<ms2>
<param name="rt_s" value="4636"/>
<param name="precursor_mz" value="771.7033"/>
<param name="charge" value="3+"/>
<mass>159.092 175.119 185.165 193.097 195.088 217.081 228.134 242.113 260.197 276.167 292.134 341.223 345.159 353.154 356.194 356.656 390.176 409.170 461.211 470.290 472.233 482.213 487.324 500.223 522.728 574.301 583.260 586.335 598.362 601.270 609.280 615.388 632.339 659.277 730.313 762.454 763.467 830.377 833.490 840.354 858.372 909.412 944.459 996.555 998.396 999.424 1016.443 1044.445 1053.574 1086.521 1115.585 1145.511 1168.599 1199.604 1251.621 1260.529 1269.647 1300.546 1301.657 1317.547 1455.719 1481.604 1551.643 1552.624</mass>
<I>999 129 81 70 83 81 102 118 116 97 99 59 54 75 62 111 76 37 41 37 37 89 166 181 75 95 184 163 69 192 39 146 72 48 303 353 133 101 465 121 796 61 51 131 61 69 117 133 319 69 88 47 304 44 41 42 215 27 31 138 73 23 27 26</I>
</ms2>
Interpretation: HGASFTEQWTDGYAFQNLIK, 99%
Modifications: none
Calculated monoisotopic mass: 2312.0862 Da
Intensity explained: 79%
Cleavages seen: 15 of 19
Protein: Serine/threonine-protein kinase tousled-like 2 (Tlk2, O55047)
Organism: Mus musculus
Order taken from the database: H1-G2, A3-S4, N17-L18, I19-K20
Assignments:
- 159.09: Imm-W
- 195.09: b2+
- 217.08: int(TD)
- 228.13: int(NL)
- 260.20: y2+
- 292.13: b6-H2O++
- 353.15: b4+
- 356.19: int(QNL)
- 356.66: b7-H2O++
- 390.18: int(FQN)
- 461.21: int(AFQN)
- 470.29: y4-NH3+
- 472.23: a5+
- 482.21: b5-H2O+
- 487.32: y4+
- 500.22: b5+
- 522.73: b9++
- 583.26: b6-H2O+
- 598.36: y5-NH3+
- 601.27: b6+
- 615.39: y5+
- 659.28: b12++
- 730.31: b7+
- 762.45: y6+
- 830.38: a8+
- 833.49: y7+
- 840.35: b8-H2O+
- 858.37: b8+
- 996.56: y8+
- 1044.45: b9+
- 1053.57: y9+
- 1145.51: b10+
- 1168.60: y10+
- 1251.62: y11-H2O+
- 1260.53: b11+
- 1269.65: y11+
- 1317.55: b12+
- 1455.72: y12+
- 1551.64: b14+

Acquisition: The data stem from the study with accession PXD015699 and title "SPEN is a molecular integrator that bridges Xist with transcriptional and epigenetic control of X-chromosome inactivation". In terms of species, the sample is from Mus musculus. Recorded for this sample: material: nuclear extract; extract: GFP-trap immunoprecipitate. Digested with trypsin. The fragmentation method was HCD, and the measurements were made on Q Exactive HF-X.